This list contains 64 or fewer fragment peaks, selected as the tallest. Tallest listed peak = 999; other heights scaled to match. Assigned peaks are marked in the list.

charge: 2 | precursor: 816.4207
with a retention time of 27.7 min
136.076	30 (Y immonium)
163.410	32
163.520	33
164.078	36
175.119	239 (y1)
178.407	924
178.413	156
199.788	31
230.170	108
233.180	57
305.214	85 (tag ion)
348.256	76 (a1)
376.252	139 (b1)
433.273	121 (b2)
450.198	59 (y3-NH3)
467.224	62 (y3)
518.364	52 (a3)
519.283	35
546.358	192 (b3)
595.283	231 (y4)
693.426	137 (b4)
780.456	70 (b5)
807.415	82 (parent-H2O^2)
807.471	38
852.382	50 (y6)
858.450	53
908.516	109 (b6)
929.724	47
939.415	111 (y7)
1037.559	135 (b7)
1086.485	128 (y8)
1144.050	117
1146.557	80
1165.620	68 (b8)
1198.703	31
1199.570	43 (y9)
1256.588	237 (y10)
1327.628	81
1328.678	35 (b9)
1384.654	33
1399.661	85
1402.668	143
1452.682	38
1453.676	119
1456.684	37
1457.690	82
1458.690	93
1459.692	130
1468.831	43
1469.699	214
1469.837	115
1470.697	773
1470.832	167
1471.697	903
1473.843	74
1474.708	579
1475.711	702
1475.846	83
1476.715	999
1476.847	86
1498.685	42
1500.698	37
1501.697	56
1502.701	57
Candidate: (tmtpro)-AGLFSQEQYER (prob. 0.99)
Mods: a TMTpro tag on the N-terminus | Formula: C66[13C]7H111N17[15N]2O23 | Precursor mass error: -0.4 ppm | Intensity explained: 25% | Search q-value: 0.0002 | From protein: Transmembrane protein 40 (TMEM40, Q8WWA1) | Position in protein: 37-47 | Species: Homo sapiens | Residues whose order the peaks leave open: none

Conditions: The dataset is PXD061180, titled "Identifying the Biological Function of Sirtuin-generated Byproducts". The sample analysed here came from Homo sapiens. Conditions of this sample: strain: HCT116; material: cell lysate; extract: soluble fraction after 48-58 °C heat gradient; multiplexed treatments: water control, O-acetyl-ADP-ribose, ADP-ribose, nicotinamide, NAD, AMP (1 mM each). The protein sample was treated with trypsin for digestion. Instrument: Orbitrap Fusion Lumos (fragmentation by HCD).